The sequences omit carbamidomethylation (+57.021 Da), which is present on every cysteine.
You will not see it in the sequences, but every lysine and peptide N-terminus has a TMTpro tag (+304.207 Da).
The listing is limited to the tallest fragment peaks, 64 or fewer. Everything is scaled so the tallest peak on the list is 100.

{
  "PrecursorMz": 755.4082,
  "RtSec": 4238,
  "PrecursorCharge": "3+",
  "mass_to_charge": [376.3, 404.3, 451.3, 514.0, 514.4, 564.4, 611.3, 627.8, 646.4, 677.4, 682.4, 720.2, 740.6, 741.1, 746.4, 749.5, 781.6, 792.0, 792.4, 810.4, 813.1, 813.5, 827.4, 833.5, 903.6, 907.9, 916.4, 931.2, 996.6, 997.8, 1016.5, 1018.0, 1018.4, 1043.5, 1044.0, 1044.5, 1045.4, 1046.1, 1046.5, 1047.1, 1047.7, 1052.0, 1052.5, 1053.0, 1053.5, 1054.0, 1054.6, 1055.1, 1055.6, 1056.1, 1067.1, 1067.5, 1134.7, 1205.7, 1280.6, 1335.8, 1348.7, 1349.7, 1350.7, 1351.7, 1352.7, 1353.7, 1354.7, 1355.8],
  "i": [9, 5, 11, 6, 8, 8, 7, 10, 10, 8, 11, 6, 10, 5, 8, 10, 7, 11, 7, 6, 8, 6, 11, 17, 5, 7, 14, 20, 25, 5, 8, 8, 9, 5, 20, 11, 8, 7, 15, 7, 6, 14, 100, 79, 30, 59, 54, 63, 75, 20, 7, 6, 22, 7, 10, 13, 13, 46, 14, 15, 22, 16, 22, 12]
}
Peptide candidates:
  VNQIGSVTESLQACK plus a sodium ion in place of a proton (+21.982 Da), site not determined [less likely]
  VNQIGSVTESIQACK + a sodium ion in place of a proton (+21.982 Da) (site open) [less likely]
Labelled peaks under the best match: 376.3: a1; 404.3: b1; 451.3: y1; 611.3: y2; 627.8: b9^2; 646.4: b3; 682.4: y3; 749.5: prec-18^3; 792.0: b12^2; 810.4: y4; 827.4: b13^2; 903.6: b6; 931.2: y14^2

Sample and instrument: organism=Homo sapiens. Proteolytic enzyme: trypsin. Fragmentation was carried out by CID, with Orbitrap Fusion Lumos as the instrument. Expect fragment mass errors of up to 0.5 m/z.